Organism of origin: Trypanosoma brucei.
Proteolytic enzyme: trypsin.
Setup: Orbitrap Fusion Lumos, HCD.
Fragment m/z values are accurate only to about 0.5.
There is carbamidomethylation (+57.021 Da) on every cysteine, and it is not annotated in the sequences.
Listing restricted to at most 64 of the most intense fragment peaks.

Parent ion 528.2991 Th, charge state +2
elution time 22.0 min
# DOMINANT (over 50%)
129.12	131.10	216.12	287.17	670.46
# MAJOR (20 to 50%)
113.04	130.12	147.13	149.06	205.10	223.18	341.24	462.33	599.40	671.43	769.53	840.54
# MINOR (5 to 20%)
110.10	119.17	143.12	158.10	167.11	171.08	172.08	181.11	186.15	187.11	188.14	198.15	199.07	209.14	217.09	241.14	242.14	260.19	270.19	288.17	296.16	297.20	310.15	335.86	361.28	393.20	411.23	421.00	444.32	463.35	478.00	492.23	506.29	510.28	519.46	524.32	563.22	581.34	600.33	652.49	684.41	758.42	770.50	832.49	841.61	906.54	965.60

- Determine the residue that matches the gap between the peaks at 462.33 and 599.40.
  A difference of 137.07 is observed; it matches histidine (H), residue mass 137.06.

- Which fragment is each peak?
  imm H 110.10
y_1-H2O 129.12
y_1 147.13
b_2-H2O 198.15
b_2-NH3 199.07
b_2 216.12
y_2 260.19
b_3-NH3 270.19
b_3 287.17
y_6++ 335.86
y_3 361.28
y_8++ 421.00
y_4-H2O 444.32
y_4 462.33
y_4 13C 463.35
y_9++ 478.00
precursor-H2O++ 519.46
y_5-H2O 581.34
y_5 599.40
y_5 13C 600.33
y_6 670.46
y_6 13C 671.43
y_7 769.53
y_7 13C 770.50
y_8 840.54
y_8 13C 841.61

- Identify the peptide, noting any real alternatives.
  TNAVAHTTLK (confidence 99%)

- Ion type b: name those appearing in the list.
  b2 and b3.

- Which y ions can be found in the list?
  y1, y2, y3, y4, y5, y6, y7, y8 and y9.